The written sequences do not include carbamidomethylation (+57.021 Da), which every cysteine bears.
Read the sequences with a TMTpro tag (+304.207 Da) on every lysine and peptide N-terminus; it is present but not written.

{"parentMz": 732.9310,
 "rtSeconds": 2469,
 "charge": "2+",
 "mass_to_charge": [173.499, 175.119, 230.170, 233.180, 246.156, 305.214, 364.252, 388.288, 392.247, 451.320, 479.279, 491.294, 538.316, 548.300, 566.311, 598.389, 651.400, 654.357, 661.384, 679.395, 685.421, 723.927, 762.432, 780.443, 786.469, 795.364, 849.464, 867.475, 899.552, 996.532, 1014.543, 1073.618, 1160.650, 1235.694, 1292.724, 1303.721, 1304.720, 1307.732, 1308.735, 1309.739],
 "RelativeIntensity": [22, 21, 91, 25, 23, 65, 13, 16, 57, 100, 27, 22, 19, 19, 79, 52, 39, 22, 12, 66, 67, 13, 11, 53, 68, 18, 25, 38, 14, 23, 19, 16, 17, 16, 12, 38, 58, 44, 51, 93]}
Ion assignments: whole tag 305.214; a(1)+ 364.252; b(1)+ 392.247; y(1)+ 451.320; b(2)+ 479.279; a(3)+ 538.316; b(3)-H2O+ 548.300; b(3)+ 566.311; y(2)+ 598.389; a(4)+ 651.400; b(4)-H2O+ 661.384; b(4)+ 679.395; y(3)+ 685.421; prec-H2O++ 723.927; b(5)-H2O+ 762.432; b(5)+ 780.443; y(4)+ 786.469; b(6)-H2O+ 849.464; b(6)+ 867.475; y(5)+ 899.552; b(7)-H2O+ 996.532; b(7)+ 1014.543; y(7)+ 1073.618
Proposed peptides:
* SSSITSFK, probability 99%
PTMs: only the fixed ones | Molecular formula: C53[13C]14H111N11[15N]4O20 | Calculated monoisotopic mass: 1463.8481 Da | Measured neutral mass: 1463.847 Da | Residues whose order the peaks leave open: none

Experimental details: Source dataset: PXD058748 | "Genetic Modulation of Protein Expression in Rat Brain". Organism of origin: Rattus norvegicus. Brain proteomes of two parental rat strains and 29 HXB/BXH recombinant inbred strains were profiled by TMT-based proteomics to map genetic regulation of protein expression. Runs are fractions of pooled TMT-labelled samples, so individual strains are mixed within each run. Sample conditions: material: whole brain. Digest: trypsin. Instrument and fragmentation method: Orbitrap Fusion, HCD.